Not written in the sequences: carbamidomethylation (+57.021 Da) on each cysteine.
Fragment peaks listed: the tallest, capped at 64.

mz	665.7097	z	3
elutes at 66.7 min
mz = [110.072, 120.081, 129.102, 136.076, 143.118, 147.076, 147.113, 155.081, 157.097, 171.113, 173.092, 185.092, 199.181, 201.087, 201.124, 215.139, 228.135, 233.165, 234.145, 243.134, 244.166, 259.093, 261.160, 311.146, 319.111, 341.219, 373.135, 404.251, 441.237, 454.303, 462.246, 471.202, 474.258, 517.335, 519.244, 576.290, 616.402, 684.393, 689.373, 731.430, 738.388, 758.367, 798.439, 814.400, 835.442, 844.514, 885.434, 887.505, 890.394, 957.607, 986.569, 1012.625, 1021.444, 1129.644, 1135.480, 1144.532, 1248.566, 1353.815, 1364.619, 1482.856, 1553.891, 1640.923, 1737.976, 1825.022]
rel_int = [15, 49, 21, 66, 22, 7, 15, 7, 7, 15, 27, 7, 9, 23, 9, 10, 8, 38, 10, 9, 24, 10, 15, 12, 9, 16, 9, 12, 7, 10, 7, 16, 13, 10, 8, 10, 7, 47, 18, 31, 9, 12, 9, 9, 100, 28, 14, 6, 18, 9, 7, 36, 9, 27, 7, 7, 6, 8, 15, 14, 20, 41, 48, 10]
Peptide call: GLSPSAELIDLRPIDVTAK (very likely)
Modified residues: none
Theoretical neutral mass: 1994.1048 Da
Bond coverage: 8 of 18
Annotation:
y1-H2O	129.102
a2	143.118
y1	147.113
b2	171.113
y2-NH3	201.124
y9	1012.625
y12	1353.815
y13	1482.856
y14	1553.891
y15	1640.923
y16	1737.976
y17	1825.022

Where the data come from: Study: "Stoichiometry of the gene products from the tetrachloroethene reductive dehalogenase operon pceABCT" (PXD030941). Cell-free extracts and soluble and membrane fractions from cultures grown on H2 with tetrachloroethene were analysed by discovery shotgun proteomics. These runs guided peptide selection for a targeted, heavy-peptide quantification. The digesting enzyme was trypsin. Source instrument: Orbitrap Exploris 480.